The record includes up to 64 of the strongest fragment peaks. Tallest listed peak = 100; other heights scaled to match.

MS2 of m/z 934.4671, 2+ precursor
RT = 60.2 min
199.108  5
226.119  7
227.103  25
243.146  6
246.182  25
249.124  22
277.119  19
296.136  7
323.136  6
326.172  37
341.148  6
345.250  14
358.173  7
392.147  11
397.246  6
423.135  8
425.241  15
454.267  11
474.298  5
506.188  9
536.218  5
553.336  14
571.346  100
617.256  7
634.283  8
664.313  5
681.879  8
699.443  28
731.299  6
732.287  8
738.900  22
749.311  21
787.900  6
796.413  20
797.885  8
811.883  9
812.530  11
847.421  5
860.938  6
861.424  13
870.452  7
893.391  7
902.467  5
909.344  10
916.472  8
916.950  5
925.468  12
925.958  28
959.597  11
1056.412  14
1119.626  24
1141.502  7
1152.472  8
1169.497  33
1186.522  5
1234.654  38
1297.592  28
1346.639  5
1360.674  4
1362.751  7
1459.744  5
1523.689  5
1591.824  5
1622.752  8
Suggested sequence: FEDNKDC[Carbamidomethyl]FLKPEVVK
Confidence: near certain
Mods: carbamidomethylation on C7 | Elemental formula: C84H130N20O26S | Intensity explained: 88% | Protein match: Uncharacterized protein (A0A8R2AQY1) | Residues: 61-75 | Species: Bombyx mori
Labelled peaks: 199.11 PE-CO internal | 227.10 PE internal | 243.15 NK internal | 246.18 y2+ | 249.12 a2+ | 277.12 b2+ | 326.17 PEV internal | 345.25 y3+ | 358.17 DNK internal | 392.15 b3+ | 423.14 DC[Carbamidomethyl]F internal | 425.24 PEVV internal | 454.27 KPEV internal | 474.30 y4+ | 506.19 b4+ | 536.22 DC[Carbamidomethyl]FL internal | 553.34 y5-H2O+ | 571.35 y5+ | 617.26 b5-NH3+ | 634.28 b5+ | 681.88 y11++ | 699.44 y6+ | 731.30 b6-H2O+ | 732.29 b6-NH3+ | 738.90 y12++ | 749.31 b6+ | 787.90 y13-NH3++ | 796.41 y13++ | 811.88 b13++ | 812.53 y7+ | 860.94 y14++ | 861.42 b14++ | 909.34 b7+ | 925.47 prec-H2O++ | 925.96 prec-NH3++ | 959.60 y8+ | 1056.41 b8+ | 1119.63 y9+ | 1141.50 a9+ | 1152.47 b9-NH3+ | 1169.50 b9+ | 1234.65 y10+ | 1297.59 b10+ | 1362.75 y11+ | 1523.69 b12+ | 1591.82 y13+ | 1622.75 b13+

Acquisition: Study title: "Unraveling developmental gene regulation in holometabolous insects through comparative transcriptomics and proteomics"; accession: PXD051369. The sample was obtained from Bombyx mori. Sample conditions: material: whole animal; time: pupa, day 3 post-pupation; stage: pupa. The digest was prepared with trypsin. The fragmentation method was HCD, and the measurements were made on Orbitrap Exploris 480.